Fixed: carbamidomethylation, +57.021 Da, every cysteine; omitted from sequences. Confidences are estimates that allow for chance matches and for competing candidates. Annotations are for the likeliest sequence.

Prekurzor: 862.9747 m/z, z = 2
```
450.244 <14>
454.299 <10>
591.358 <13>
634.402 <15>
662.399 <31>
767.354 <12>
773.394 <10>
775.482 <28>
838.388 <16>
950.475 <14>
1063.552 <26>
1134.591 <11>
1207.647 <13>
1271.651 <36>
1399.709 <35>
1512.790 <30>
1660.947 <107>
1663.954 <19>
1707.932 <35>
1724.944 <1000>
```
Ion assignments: y9 at 950.48 | y10 at 1063.55 | y11 at 1134.59 | y12 at 1271.65 | y14 at 1399.71 | y15 at 1512.79 | b5 at 454.30 | b6 at 591.36 | b7 at 662.40 | b8 at 775.48 | y8-CH4SO at 773.39 | y12-CH4SO at 1207.65 | a7 at 634.40 | precursor at 1724.94
Candidates, best first:
1. VLLGAHALLANGSVM[+15.9949]SR: probable, 90%
Precursor error: -3.2 ppm
Matched intensity: 86%
Organism: Mus musculus
Neutral mass: 1723.935 Da
Order not shown by the fragments: V1-L2, G4-A5, L9-R17

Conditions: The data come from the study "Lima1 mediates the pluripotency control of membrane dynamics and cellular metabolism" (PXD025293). The biological source of the sample is Mus musculus. Sample details: treatment: proximity-dependent biotinylation of Lima1 interactors; extract: anti-biotin antibody enrichment of biotinylated peptides. The peptides come from proteins digested with trypsin. Instrument used: timsTOF Pro. Note that fragments of known charge are reported as if singly charged.